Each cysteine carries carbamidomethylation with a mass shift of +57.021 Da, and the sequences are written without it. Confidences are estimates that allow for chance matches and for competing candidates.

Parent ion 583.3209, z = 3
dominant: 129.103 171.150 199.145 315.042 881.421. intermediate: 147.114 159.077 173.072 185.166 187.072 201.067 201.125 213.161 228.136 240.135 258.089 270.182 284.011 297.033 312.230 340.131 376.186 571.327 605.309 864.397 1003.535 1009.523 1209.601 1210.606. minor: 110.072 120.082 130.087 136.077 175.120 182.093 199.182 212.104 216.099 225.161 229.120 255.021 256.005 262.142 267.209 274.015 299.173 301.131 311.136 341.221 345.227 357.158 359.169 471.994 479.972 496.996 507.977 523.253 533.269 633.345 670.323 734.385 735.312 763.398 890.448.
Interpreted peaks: y1+ +K = 147.114, y2+ +D = 262.142, y3+ +N = 376.186, y4+ +F = 523.253, y5+ +F = 670.323, y7+ +PN = 881.421, y8+ +K = 1009.523, y10+ +AE = 1209.601, y10++ = 605.309, b2+ +VV = 199.145, b3+ +I = 312.230, y1-H2O+ = 129.103, y1-NH3+ = 130.087, y7-NH3+ = 864.397, a2+ = 171.150, int(VQA) = 299.173, int(IVQ) = 341.221, int(PNFFND) = 735.312, imm. F = 120.082, y10+ M+1 = 1210.606
Proposed peptide: VVIVQAEKPNFFNDK
Chance of being right: 0.99
Modifications: none; Chemical formula: C81H126N20O23; Precursor mass error: +5.9 ppm; Share of listed intensity explained: 44%; Backbone bonds with an ion: 10 of 14; Organism: Homo sapiens; Measured neutral mass: 1746.941 Da

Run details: organism=Homo sapiens. Peptides were fragmented with HCD.